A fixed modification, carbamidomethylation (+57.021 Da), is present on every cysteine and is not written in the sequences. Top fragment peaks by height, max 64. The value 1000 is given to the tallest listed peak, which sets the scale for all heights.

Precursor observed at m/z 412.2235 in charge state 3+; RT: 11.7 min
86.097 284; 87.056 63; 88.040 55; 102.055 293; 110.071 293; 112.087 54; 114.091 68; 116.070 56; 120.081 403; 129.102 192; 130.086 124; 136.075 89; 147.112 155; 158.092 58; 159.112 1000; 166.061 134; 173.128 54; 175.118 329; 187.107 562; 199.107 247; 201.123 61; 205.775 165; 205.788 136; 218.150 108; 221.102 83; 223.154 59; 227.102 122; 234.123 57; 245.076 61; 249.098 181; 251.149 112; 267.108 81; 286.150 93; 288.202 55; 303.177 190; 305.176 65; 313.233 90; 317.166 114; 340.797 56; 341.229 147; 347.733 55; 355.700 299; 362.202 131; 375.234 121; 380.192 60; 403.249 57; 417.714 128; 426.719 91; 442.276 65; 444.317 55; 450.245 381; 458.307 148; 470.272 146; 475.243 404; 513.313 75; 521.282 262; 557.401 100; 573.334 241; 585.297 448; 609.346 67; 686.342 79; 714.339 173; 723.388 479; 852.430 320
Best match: SVVPQ(deam)GGPHSLR
Chance of being right: 99%
Elemental formula: C53H87N17O17
Mass error: +1.7 ppm
Share of listed intensity explained: 46%
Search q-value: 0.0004
Residues the ladder does not order: S1-V2, P8-H9
Peak assignments:
a2+	159.112
b2+	187.107
y7+	723.388
y9++	475.243
y1+	175.118
y8+	852.430
H immonium	110.071
L/I immonium	86.097
internal PQ(deam)-CO	199.107
y7++	362.202
y8-H2O++	417.714
internal PQ(deam)	227.102
y3+	375.234
y9+++	317.166
y8++	426.719
y5+	609.346
y5++	305.176
internal SL	201.123
y1-NH3+	158.092
y2+	288.202
R-NH3 immonium	112.087
internal SL-CO	173.128

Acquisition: The sample analysed here came from Mus musculus. For digestion, trypsin was used. Acquisition: HCD on Q Exactive.